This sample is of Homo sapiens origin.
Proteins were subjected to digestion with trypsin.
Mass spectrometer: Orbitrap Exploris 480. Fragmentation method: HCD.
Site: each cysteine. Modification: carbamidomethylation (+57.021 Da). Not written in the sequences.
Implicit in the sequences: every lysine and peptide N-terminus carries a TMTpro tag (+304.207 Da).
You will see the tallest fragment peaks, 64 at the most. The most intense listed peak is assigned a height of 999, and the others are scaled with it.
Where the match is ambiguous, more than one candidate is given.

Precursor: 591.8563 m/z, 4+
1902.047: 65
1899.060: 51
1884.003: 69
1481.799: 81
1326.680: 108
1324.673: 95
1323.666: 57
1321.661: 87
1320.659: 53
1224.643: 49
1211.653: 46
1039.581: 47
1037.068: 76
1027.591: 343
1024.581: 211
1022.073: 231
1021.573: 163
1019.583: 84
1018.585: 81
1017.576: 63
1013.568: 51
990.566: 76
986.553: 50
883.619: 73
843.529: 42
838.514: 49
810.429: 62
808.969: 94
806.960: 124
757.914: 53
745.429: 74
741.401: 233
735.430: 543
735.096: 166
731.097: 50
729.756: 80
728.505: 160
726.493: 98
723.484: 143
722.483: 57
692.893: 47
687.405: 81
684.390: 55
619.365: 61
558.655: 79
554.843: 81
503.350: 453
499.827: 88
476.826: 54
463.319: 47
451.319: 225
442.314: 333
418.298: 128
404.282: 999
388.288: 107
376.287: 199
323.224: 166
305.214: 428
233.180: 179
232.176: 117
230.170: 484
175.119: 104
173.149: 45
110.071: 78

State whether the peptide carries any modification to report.
None.

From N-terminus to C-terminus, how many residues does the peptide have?
9 residues.

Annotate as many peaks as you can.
{"tag ion": 305.214, "y2^2": 442.314, "b7^2": 741.401, "y1": 451.319, "b1": 418.298, "y3^2": 499.827, "b7": 1481.799, "b4^2": 554.843, "y2": 883.619, "b5^2": 619.365, "y6-18^2": 684.390, "y7^2": 757.914}

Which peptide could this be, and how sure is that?
1. LKEEEEDKK: 0.99

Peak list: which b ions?
b1, b4, b5 and b7.

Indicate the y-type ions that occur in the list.
y1, y2, y3 and y7.

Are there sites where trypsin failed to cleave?
2 skipped, after K2 and K8.

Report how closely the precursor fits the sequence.
Against the calculated m/z of 591.8586, the error is -3.9 ppm.